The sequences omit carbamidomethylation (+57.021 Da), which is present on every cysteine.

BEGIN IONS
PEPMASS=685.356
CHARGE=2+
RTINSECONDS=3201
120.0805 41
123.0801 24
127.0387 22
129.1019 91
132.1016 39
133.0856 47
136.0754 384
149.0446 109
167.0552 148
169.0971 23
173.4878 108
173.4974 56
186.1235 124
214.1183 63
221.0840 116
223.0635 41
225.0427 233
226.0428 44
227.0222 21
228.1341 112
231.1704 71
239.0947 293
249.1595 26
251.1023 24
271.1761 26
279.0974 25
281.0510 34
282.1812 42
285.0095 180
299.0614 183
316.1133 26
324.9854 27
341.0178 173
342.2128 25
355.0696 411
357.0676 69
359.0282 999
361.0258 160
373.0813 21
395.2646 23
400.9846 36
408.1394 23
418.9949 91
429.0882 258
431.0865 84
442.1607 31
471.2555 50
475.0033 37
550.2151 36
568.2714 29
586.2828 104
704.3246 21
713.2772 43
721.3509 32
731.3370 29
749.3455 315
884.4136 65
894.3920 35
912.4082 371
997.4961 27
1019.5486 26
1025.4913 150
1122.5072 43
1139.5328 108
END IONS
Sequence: KAAAEDYYLNVI
Certainty: very high
Alternatives: nothing close
PTMs: none; Chemical formula: C63H96N14O20; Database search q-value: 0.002; Specificity: one end was not made by the enzyme
Fragment assignments: {"132.1016": "y1", "136.0754": "Imm-Y", "214.1183": "AAA internal", "231.1704": "y2", "271.1761": "b3", "316.1133": "AED internal", "342.2128": "b4", "408.1394": "EDY internal", "442.1607": "DYY internal", "471.2555": "b5", "568.2714": "b6-H2O", "586.2828": "b6", "721.3509": "a7", "731.3370": "b7-H2O", "749.3455": "b7", "884.4136": "a8", "894.3920": "b8-H2O", "912.4082": "b8", "997.4961": "a9", "1025.4913": "b9", "1122.5072": "b10-NH3", "1139.5328": "b10"}

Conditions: The digest was prepared with trypsin. Instrument: Orbitrap Fusion, HCD.